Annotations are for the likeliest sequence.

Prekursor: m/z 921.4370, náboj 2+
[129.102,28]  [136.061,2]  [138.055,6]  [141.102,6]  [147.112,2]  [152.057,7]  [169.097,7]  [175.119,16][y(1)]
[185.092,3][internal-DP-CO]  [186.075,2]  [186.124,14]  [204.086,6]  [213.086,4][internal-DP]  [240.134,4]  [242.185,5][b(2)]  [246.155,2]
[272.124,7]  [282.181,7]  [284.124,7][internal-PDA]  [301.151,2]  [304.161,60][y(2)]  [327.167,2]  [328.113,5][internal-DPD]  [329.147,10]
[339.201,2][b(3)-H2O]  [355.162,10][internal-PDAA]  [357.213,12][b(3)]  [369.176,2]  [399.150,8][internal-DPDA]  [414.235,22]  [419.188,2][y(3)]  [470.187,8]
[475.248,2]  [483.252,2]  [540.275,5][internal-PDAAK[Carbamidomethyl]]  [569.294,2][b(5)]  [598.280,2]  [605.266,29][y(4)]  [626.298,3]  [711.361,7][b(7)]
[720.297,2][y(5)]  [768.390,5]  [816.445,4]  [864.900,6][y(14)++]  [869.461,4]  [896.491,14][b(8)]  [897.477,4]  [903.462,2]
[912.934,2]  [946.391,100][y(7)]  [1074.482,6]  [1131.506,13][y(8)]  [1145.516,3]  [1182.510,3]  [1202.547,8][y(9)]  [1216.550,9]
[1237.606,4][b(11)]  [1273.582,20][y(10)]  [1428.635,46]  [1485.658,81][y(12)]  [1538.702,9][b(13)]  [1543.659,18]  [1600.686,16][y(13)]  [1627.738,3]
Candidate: IKDPDAAK[Carbamidomethyl]PEDWDER
Posterior probability: 70%
Measured neutral mass: 1840.859 Da

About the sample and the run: The biological source of the sample is Mus musculus. The sample: strain: NOD; material: pancreatic islets. Proteins were subjected to digestion with trypsin. Instrument used: timsTOF. Fragment m/z values are singly charged equivalents where a charge could be assigned, and as recorded otherwise.